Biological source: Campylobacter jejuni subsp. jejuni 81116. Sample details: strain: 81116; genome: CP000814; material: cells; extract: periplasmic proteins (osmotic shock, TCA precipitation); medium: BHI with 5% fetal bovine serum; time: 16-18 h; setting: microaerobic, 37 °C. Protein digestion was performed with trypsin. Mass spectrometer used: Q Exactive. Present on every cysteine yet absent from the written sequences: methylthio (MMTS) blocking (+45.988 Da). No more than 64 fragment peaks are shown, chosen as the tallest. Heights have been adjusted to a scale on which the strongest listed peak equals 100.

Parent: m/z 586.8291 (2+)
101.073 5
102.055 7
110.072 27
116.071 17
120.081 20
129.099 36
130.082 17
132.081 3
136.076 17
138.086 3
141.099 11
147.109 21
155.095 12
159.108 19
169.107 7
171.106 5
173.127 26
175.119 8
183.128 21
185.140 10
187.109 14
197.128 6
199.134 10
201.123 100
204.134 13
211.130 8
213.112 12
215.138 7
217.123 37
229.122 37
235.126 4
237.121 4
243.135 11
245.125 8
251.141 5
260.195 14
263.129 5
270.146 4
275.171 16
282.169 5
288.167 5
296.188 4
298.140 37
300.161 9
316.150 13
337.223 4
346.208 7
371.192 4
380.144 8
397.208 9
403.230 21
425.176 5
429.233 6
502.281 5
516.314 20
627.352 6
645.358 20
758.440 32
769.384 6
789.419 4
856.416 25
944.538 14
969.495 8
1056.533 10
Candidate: DLSVIEIGAAGK
Est. probability: 0.99
Close rivals: n/a
Calculated monoisotopic mass: 1171.6449 Da; Matched intensity: 40%; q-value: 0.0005; Protein's organism: Campylobacter jejuni; Order not fixed by the main ion series: D1-L2, G11-K12
Fragment ions:
* 204.134 = y2
* 275.171 = y3
* 346.208 = y4
* 403.230 = y5
* 516.314 = y6
* 645.358 = y7
* 758.440 = y8
* 944.538 = y10
* 316.150 = b3
* 187.109 = y2-NH3
* 627.352 = y7-H2O
* 298.140 = b3-H2O
* 397.208 = b4-H2O
* 201.123 = a2
* 215.138 = internal-IE-CO
* 243.135 = internal-IE
* 371.192 = internal-EIGA
* 429.233 = internal-SVIE
* 102.055 = immonium E